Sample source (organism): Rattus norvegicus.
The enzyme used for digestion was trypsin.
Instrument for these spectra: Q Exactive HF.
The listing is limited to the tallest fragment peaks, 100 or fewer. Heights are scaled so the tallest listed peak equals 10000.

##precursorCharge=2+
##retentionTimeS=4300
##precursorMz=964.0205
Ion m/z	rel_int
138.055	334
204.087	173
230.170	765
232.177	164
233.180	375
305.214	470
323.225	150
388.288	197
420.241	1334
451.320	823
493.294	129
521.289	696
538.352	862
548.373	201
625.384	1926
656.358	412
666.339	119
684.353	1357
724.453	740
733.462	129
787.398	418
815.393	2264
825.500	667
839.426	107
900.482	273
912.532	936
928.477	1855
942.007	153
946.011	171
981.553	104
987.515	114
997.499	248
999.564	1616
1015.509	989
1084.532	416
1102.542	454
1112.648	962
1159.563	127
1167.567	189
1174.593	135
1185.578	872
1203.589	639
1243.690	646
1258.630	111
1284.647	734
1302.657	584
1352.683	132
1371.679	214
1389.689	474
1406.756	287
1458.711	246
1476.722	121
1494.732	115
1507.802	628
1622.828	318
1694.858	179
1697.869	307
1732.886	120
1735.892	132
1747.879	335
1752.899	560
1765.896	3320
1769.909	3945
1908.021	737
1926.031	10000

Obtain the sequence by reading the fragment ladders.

Taking the precursor at m/z 964.0205 with its charge of 2+, we get a neutral mass of 1926.026 Da.

y ions: C-terminus first, starting mass water plus a proton (19.018):
y1 451.320: +432.302 = K(+304.21)
y2 538.352: +87.032 = S
y3 625.384: +87.032 = S
y4 724.453: +99.069 = V
y5 825.500: +101.047 = T
y6 912.532: +87.032 = S
y7 999.564: +87.032 = S
y8 1112.648: +113.084 = L/I
y9 1243.690: +131.042 = M
y10 1406.756: +163.066 = Y
y11 1507.802: +101.046 = T
Whole peptide (MH+) minus the last y ion: 419.23 = D with the terminal +304.21

b series, read from the N-terminus, beginning at a proton (1.007):
b1 420.241: +419.234 = D with the terminal +304.21
b2 521.289: +101.048 = T
b3 684.353: +163.064 = Y
b4 815.393: +131.040 = M
b5 928.477: +113.084 = L/I
b6 1015.509: +87.032 = S
b7 1102.542: +87.033 = S
b8 1203.589: +101.047 = T
b9 1302.657: +99.068 = V
b10 1389.689: +87.032 = S
b11 1476.722: +87.033 = S
Between the last b ion and the whole peptide (MH+ - H2O): 432.30 = K(+304.21)

The peptide assignment is (tmtpro)-DTYMLSSTVSSK(tmtpro), for which the calculated mass is 1926.027 Da. The mass differences alone cannot distinguish L from I.

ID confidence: 0.99
Explained peaks:
- tag ion, 305.214
- b1, 420.241
- y1, 451.320
- a2, 493.294
- b2, 521.289
- y2, 538.352
- y3, 625.384
- a3, 656.358
- b3-H2O, 666.339
- b3, 684.353
- y4, 724.453
- a4, 787.398
- b4, 815.393
- y5, 825.500
- a5, 900.482
- y6, 912.532
- b5, 928.477
- y7-H2O, 981.553
- a6, 987.515
- b6-H2O, 997.499
- y7, 999.564
- b6, 1015.509
- b7-H2O, 1084.532
- b7, 1102.542
- y8, 1112.648
- b8-H2O, 1185.578
- b8, 1203.589
- y9, 1243.690
- b9-H2O, 1284.647
- b9, 1302.657
- b10-H2O, 1371.679
- b10, 1389.689
- y10, 1406.756
- b11-H2O, 1458.711
- b11, 1476.722
- y11, 1507.802